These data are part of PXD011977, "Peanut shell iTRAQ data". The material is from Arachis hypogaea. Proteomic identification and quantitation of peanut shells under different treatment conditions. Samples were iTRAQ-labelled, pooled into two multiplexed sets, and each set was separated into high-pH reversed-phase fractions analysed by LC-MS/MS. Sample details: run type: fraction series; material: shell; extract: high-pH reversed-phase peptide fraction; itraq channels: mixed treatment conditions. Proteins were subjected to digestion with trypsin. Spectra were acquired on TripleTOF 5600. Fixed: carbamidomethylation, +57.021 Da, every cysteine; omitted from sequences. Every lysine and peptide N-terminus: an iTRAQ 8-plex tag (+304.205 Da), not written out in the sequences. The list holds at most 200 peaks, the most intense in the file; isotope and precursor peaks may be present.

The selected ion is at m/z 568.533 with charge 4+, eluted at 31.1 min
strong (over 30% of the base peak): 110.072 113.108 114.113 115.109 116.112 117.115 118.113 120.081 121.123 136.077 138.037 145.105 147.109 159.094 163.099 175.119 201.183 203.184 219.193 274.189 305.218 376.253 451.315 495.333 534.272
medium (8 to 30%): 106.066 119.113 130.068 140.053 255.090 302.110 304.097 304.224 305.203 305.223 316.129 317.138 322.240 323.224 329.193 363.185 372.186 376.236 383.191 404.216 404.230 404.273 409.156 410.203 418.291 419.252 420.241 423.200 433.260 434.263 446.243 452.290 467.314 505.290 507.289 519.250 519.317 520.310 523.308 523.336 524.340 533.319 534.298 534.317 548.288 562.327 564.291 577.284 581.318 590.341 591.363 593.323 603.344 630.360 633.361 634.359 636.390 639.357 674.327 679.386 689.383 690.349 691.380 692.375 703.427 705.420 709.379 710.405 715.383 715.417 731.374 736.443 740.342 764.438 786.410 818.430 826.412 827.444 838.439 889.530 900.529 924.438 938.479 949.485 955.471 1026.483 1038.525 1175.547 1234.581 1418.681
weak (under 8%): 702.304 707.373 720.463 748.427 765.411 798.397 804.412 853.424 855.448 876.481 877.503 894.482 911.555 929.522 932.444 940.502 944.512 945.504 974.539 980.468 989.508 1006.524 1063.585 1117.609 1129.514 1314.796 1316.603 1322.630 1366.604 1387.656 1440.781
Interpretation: NDVMGQFHNALYMGDVR (prob. 99%)
Mods: only the fixed ones; Molecular formula: C91[13C]7H151N28[15N]O29S2; Monoisotopic mass: 2270.0879 Da; Share of listed intensity explained: 32%; Backbone bonds with an ion: 13 of 16; Order not shown by the fragments: M4-Q6, G14-D15
Peak assignments:
110.07  Imm-H
113.11  reporter ion
114.11  reporter ion
115.11  reporter ion
116.11  reporter ion
117.12  reporter ion
118.11  reporter ion
119.11  reporter ion
136.08  Imm-Y
175.12  y1
274.19  y2
304.10  internal MGD
372.19  y3-NH3
419.25  b1
446.24  y4
534.27  b2
577.28  y5
633.36  b3
674.33  b9^2+
740.34  y6
853.42  y7
932.44  b6-NH3
949.49  b6
1038.53  y9
1175.55  y10
1322.63  y11
1418.68  b10